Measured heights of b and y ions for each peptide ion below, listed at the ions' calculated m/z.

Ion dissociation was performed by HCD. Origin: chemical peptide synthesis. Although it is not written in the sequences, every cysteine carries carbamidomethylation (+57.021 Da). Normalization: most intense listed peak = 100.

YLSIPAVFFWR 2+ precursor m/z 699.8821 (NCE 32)
175.119 3 y1
277.155 25 b2
361.198 1 y2
364.187 19 b3
461.750 7 y7²⁺
477.271 1 b4
508.267 2 y3
518.292 1 y8²⁺
655.335 6 y4
754.404 4 y5
825.441 5 y6
922.493 100 y7
1035.577 4 y8
1122.609 25 y9
1235.693 1 y10

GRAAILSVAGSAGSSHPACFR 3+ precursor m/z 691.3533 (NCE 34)
175.119 43 y1
384.740 9 b8²⁺
394.187 13 y6²⁺
509.730 8 y9²⁺
582.372 15 b6
617.275 7 y12²⁺
650.308 100 y5
652.794 8 y13²⁺
669.404 26 b7
768.473 15 b8
787.367 15 y6
839.510 13 b9
858.928 10 y17²⁺
874.399 14 y7
896.531 7 b10
1018.452 31 y9
1089.489 15 y10
1233.543 19 y12
1285.686 16 b15
1304.580 6 y13
1422.745 6 b16

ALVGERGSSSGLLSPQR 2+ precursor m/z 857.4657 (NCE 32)
175.119 2 y1
185.128 1 b2
400.230 1 y3
487.262 1 y4
622.839 1 y12²⁺
626.362 1 b6
770.416 1 b8
857.448 100 b9
1001.501 1 b11
1088.569 1 y11
1227.669 1 b13
1314.701 1 b14

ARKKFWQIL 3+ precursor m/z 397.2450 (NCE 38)
132.102 100 y1
228.146 20 b2
242.671 6 b4²⁺
316.206 11 b5²⁺
356.240 17 b3
409.245 20 b6²⁺
473.275 23 b7²⁺
484.335 18 b4
631.404 16 b5
817.483 10 b6
945.542 7 b7

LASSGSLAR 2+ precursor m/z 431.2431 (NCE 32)
175.119 24 y1
185.128 32 b2
246.156 5 y2
272.160 3 b3
359.240 3 y3
446.272 8 y4
503.294 20 y5
590.326 23 y6
677.358 100 y7
748.395 39 y8

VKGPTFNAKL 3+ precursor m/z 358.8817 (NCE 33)
132.102 20 y1
228.171 17 b2
242.150 5 b5²⁺
260.197 100 y2
285.192 8 b3
331.234 45 y3
445.277 51 y4
483.293 13 b5
488.285 3 y9²⁺
592.345 20 y5
693.393 4 y6
790.446 2 y7
847.467 4 y8